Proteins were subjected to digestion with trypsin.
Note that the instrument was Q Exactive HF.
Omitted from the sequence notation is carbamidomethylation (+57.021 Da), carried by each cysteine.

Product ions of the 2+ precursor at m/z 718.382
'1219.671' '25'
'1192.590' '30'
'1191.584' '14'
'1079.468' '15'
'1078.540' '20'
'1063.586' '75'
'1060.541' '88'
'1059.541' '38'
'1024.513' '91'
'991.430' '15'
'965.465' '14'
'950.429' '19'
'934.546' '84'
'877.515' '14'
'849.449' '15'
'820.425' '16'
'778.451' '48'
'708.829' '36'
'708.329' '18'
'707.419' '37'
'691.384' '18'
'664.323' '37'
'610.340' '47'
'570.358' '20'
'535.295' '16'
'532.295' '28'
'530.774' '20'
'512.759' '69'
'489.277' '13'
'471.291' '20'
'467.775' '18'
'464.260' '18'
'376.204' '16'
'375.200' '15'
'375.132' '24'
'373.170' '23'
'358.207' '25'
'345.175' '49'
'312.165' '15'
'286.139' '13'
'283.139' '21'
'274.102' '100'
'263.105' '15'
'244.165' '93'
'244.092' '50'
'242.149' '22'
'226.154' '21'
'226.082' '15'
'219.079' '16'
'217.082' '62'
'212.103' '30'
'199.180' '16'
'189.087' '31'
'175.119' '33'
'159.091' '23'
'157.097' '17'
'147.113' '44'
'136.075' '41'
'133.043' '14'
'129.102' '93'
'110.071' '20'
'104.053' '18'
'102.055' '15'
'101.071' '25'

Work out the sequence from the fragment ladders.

From precursor m/z 718.382 and charge 2+, the neutral mass comes to 1434.749 Da.

y series from the C-terminal end, starting value H2O + H+ (19.018):
y1 147.113: +128.095 = K
y2 244.165: +97.052 = P
y3 358.207: +114.042 = N
y4 471.291: +113.084 = L/I
y5 570.358: +99.067 = V
y6 707.419: +137.061 = H
y7 778.451: +71.032 = A
y8 877.515: +99.064 = V
y9 934.546: +57.031 = G
y10 1063.586: +129.040 = E
y? 1219.671: +156.085 = a gap (could be R, or G + V, in either order)
Difference between MH+ and the last y ion: 216.09 = a gap (could be D + T, or E + S, in either order)

Start at 1.007 (a proton) and follow the b series from the N-terminus:
b2 217.082: +216.075 = a gap (could be D + T, or E + S, in either order)
b3 274.102: +57.020 = G
b4 373.170: +99.068 = V
b? 965.465: +592.295 = a gap, not read here
b? 1078.540: +113.075 = L/I
b? 1192.590: +114.050 = N
MH+ minus water minus the last b ion: 225.16 = a gap (could be K + P, in either order)

These singly charged ions give only part of the sequence: [gap 216.075]GVEGVAHVLNPK. Each L may be isoleucine.

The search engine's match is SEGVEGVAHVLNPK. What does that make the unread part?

The gap of 216.075 is SE, calculated 216.075.
Calculated mass 1434.747 Da; observed 1434.749 Da.

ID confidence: 0.99
Ions assigned:
147.113: y1
244.165: y2
358.207: y3
471.291: y4
570.358: y5
707.419: y6
778.451: y7
877.515: y8
934.546: y9
467.775: y9++
1063.586: y10
532.295: y10++
1219.671: y12
610.340: y12++
217.082: b2
274.102: b3
373.170: b4
965.465: b10
1078.540: b11
1192.590: b12
129.102: y1-H2O
226.154: y2-H2O
1060.541: b11-H2O
530.774: b11-H2O++
189.087: a2
345.175: a4
157.097: internal GV
212.103: internal NP
286.139: internal EGV
464.260: internal HVLN
102.055: immonium E
110.071: immonium H